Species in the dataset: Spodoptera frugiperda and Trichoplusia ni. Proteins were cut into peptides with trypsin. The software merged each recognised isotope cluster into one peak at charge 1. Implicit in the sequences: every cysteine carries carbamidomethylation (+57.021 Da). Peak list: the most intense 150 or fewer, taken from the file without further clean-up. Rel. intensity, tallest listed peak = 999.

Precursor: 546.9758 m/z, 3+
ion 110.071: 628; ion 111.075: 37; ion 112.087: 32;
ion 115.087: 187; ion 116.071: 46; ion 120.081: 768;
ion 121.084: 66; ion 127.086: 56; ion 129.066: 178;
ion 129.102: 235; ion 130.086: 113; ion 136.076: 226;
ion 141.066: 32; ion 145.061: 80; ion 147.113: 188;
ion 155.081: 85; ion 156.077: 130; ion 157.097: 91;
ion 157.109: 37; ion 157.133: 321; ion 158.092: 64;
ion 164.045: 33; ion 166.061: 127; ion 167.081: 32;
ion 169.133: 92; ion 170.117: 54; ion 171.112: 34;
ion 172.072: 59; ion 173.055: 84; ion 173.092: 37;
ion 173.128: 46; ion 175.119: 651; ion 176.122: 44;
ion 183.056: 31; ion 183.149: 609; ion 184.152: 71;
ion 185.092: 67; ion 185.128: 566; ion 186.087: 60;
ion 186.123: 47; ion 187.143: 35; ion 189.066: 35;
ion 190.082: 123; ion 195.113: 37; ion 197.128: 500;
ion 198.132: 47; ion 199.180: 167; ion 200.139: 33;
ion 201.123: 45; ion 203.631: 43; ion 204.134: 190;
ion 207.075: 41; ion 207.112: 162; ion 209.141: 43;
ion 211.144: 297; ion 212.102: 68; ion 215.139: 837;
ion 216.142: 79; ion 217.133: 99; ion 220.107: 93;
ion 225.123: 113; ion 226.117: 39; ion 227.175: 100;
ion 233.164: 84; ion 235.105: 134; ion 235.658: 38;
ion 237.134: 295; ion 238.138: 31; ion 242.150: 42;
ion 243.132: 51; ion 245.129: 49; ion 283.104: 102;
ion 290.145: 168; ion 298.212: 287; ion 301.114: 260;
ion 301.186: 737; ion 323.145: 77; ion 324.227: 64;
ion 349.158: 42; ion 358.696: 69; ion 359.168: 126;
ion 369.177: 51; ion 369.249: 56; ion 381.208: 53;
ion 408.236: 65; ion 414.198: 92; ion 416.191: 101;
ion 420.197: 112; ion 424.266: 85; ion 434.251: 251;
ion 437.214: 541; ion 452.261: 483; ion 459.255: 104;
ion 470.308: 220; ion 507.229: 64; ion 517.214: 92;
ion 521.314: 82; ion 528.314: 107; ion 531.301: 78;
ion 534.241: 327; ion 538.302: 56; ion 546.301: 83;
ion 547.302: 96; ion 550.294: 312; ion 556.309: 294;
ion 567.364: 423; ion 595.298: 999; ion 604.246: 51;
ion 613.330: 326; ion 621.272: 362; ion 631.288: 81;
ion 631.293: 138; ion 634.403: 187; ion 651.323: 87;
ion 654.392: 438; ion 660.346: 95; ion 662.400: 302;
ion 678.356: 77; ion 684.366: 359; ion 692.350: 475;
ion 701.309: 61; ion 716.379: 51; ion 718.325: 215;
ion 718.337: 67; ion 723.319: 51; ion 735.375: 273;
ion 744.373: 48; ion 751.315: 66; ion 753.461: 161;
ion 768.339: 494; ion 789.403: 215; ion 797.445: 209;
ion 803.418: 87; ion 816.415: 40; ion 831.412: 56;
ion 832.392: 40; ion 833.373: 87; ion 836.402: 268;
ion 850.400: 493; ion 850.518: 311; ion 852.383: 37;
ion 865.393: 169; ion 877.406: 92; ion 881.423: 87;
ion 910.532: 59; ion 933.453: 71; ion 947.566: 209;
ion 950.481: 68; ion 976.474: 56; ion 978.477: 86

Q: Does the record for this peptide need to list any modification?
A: No, none.

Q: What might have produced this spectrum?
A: VHPFGGPPPVSPPVVR
Estimated probability: 99%
Close rivals: n/a

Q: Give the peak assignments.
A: 110.07 (immonium H) | 111.08 (immonium H isotope) | 112.09 (immonium R-17) | 120.08 (immonium F) | 121.08 (immonium F isotope) | 157.11 (y1-18) | 158.09 (y1-17) | 175.12 (y1) | 176.12 (y1 isotope) | 209.14 (a2) | 212.10 (int GGP) | 235.66 (y4^2+) | 237.13 (b2) | 238.14 (b2 isotope) | 470.31 (y4) | 567.36 (y5) | 595.30 (b6) | 654.39 (y6) | 692.35 (b7) | 753.46 (y7) | 789.40 (b8) | 850.52 (y8) | 947.57 (y9)

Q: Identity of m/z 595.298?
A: That's b6 at m/z 595.298, in other words the first 6 residues (VHPFGG), charge 1+.

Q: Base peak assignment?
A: You are looking at b6 at m/z 595.298, which corresponds to the first 6 residues (VHPFGG), charge 1+.